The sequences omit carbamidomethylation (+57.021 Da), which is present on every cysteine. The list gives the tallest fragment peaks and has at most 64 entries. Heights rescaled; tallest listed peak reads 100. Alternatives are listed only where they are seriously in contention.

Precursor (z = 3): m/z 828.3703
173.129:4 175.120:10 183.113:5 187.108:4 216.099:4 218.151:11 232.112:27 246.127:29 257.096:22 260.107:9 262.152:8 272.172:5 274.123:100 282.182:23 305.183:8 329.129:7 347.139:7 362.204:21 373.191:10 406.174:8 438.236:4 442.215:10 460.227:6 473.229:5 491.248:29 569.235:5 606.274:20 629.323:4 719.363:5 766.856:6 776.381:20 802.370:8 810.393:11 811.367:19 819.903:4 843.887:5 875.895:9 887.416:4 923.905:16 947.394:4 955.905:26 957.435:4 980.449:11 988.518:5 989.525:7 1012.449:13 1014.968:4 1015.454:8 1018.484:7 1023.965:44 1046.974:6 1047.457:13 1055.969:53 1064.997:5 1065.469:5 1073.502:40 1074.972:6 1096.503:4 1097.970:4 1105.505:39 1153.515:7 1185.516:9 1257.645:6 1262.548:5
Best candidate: LCVSLCM[Oxidation]ANRDENQGIDEGSAK - 0.99
PTMs: oxidation on M7
Matched intensity: 77%
Order not shown by the fragments: D11-E12, N13-Q14, A21-K22
Ions assigned: b_2 = 274.123; y_19++ = 1055.969; y_19-CH4SO++ = 1023.965; y_20-CH4SO++ = 1073.502; y_20++ = 1105.505; y_5 = 491.248; y_5++ = 246.127; int CV-CO = 232.112; y_17++ = 955.905; y_4 = 362.204; y_8 = 776.381; y_6 = 606.274; y_17-CH4SO++ = 923.905; y_18++ = 1012.449; b_9-H2O = 1047.457; y_18-CH4SO++ = 980.449; y_2 = 218.151; b_3 = 373.191; b_4-H2O = 442.215; y_21++ = 1185.516; int CV = 260.107; y_16++ = 875.895; y_15++ = 802.370; y_3 = 305.183; y_21-CH4SO++ = 1153.515; y_10 = 1018.484; int CVS-H2O = 329.129; int CVS = 347.139; y_14++ = 766.856; b_4 = 460.227; b_9 = 1065.469; y_16-CH4SO++ = 843.887; y_7 = 719.363; y_12 = 1262.548; int VS = 187.108; y_17-NH3++ = 947.394; int GSA = 216.099; y_20-H2O++ = 1096.503; y_9-NH3 = 887.416

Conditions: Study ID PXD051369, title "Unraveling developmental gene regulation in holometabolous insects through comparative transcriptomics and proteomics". The sample under study is from Bombyx mori. Experimental condition: material: whole animal; time: pupa, day 3 post-pupation; stage: pupa. The proteins were cleaved with trypsin. Acquisition details: instrument Orbitrap Exploris 480, fragmentation HCD.